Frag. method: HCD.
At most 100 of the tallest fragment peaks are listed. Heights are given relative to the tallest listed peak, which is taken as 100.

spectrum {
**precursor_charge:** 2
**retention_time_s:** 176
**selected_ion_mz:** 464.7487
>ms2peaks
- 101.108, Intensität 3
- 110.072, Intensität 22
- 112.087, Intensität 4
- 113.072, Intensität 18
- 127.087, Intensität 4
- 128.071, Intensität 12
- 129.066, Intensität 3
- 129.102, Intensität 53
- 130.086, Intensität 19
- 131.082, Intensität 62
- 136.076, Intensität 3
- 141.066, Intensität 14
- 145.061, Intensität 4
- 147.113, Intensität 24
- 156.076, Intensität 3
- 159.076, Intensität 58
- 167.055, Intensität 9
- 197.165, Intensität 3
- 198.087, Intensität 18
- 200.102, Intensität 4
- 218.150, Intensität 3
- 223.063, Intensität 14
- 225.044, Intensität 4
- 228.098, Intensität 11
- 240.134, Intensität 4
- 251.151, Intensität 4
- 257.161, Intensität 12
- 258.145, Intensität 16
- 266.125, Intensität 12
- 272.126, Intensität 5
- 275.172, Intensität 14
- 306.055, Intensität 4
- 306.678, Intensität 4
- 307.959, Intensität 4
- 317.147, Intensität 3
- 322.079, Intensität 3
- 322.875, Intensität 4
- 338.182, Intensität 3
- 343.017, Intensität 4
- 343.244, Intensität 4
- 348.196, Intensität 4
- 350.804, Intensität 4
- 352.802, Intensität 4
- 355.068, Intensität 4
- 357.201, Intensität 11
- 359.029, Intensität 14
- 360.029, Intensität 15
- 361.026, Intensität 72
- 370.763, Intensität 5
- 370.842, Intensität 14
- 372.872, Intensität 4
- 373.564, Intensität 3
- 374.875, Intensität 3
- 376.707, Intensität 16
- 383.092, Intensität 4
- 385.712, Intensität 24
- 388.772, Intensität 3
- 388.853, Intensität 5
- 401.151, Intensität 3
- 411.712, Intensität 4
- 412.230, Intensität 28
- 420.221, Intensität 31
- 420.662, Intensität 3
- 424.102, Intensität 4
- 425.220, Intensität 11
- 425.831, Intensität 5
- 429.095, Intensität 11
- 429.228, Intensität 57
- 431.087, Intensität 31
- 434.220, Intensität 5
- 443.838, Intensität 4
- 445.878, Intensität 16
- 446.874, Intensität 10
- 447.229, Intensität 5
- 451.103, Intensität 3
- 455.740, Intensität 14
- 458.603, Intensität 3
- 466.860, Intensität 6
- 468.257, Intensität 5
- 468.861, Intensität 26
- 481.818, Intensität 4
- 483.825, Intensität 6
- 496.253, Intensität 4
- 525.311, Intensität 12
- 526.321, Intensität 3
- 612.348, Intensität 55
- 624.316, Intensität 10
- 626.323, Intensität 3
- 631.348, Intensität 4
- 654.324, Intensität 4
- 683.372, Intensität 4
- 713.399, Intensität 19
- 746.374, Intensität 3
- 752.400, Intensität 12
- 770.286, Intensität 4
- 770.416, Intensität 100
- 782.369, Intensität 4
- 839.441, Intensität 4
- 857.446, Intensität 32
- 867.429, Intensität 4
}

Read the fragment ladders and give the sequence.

The precursor has m/z 464.7487 and charge 2+, which gives a neutral mass of 927.483 Da.

y ladder, starting at 19.018 for water plus a proton, read from the C-terminus:
y1 147.113: +128.095 = K
y2 275.172: +128.059 = Q
y3 412.230: +137.058 = H
y4 525.311: +113.081 = L/I
y5 612.348: +87.037 = S
y6 713.399: +101.051 = T
y7 770.416: +57.017 = G
y8 857.446: +87.030 = S
Whole peptide (MH+) minus the last y ion: 71.04 = A

Starting from a proton (1.007), the b series reads from the N-terminus:
b2 159.076: +158.069 = a gap that fits A + S, or G + T (order open)
b4 317.147: +158.071 = a gap that fits A + S, or G + T (order open)
b? 654.324: +337.177 = residues left unassigned
From the final b ion to the full peptide (MH+, water subtracted): 256.16 = a gap that fits K + Q (order open)

Sequence matched: ASGTSLHQK (theoretical mass 927.477 Da). These steps cannot tell L from I.

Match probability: 0.99
Annotation: immonium K 101.108, immonium H 110.072, y1-H2O 129.102, y1-NH3 130.086, a2 131.082, b2-H2O 141.066, int SG 145.061, y1 147.113, b2 159.076, b3-H2O 198.087, int LH 251.151, y2-H2O 257.161, y2-NH3 258.145, int HQ 266.125, y2 275.172, y5++ 306.678, b4 317.147, int SLH 338.182, y6-H2O++ 348.196, y6++ 357.201, y7-H2O++ 376.707, y7++ 385.712, y3 412.230, y8-H2O++ 420.221, y8++ 429.228, prec-H2O++ 455.740, y4 525.311, y5 612.348, a7 626.323, b7 654.324, y6 713.399, y7-H2O 752.400, y7 770.416, y8-H2O 839.441, y8 857.446